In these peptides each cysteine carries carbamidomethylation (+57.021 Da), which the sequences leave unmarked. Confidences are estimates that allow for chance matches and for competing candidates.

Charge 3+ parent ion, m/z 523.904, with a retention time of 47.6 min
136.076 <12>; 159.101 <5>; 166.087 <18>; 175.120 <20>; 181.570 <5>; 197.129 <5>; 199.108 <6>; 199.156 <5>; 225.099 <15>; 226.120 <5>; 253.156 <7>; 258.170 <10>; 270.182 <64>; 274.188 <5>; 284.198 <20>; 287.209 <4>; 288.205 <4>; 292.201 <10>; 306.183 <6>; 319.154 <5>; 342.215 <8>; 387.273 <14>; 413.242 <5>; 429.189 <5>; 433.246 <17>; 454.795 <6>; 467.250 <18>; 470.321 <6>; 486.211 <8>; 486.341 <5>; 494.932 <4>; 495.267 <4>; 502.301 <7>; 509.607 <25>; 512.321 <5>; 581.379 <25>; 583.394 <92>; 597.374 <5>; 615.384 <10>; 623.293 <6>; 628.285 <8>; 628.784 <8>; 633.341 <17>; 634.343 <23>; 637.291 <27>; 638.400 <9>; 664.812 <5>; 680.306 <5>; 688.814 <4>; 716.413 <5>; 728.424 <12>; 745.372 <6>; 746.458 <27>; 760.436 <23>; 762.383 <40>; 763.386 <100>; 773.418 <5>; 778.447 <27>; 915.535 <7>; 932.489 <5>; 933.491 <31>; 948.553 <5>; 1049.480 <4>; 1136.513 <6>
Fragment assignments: 637.291: b11^2; 166.087: y1; 225.099: b2; 136.076: immonium Y; 628.784: b11-NH3^2; 628.285: b11-H2O^2; 486.211: b5; 429.189: b4
Best hit: HSGFGENYRPQMF
P(correct): 0.80
Lower-ranked matches: other 0.20
Neutral mass: 1568.690 Da

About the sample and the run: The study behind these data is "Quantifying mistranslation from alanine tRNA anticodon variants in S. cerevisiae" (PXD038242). In terms of species, the sample is from Saccharomyces cerevisiae. Recorded for this sample: material: cells; medium: medium lacking leucine and uracil. Enzyme used for proteolysis: trypsin. The fragmentation method was HCD, and the measurements were made on Orbitrap Eclipse.